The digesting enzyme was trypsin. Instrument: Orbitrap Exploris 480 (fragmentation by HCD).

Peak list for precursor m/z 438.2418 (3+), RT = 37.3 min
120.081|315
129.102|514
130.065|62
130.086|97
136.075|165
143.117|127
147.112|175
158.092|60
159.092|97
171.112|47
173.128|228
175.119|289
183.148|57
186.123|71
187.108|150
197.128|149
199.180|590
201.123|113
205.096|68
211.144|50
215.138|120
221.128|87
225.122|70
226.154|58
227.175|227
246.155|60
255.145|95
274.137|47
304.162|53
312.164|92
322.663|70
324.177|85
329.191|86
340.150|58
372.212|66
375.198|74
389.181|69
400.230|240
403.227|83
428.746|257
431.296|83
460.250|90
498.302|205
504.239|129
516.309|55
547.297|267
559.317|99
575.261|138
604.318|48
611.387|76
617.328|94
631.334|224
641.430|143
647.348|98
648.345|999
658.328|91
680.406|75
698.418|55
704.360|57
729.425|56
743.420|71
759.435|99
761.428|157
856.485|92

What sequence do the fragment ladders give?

Precursor m/z 438.2418 at 3+ works out to 1311.704 Da neutral mass.

Beginning at water plus a proton (19.018), read the y ions from the C-terminus:
y1 175.119: +156.101 = R
y2 304.162: +129.043 = E
y3 403.227: +99.065 = V
y4 516.309: +113.082 = L/I
y5 631.334: +115.025 = D
y6 759.435: +128.101 = K
y7 856.485: +97.050 = P
What remains between the final y ion and the whole peptide (MH+)? 456.23 = a stretch that the mass alone does not identify

The steps fix {456.23}PKDLVER, where a mass stands for residues that they leave open. Each L may be isoleucine.

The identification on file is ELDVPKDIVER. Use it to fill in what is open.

The gap of 456.23 is ELDV, calculated 456.222.
Its calculated mass is 1311.703 Da, and the precursor gives 1311.704.

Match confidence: 99%
Ions assigned: [(158.092, "y1-NH3"), (175.119, "y1"), (215.138, "a2"), (225.122, "b2-H2O"), (304.162, "y2"), (340.150, "b3-H2O"), (403.227, "y3"), (428.746, "y7++"), (498.302, "y4-H2O"), (516.309, "y4"), (631.334, "y5"), (759.435, "y6"), (856.485, "y7")]
Probable second peptide in the scan: LLTFAGPR [z=2] - b2 227.175, y3 329.191, y4 400.230, y5 547.297, y6 648.345, y7 761.428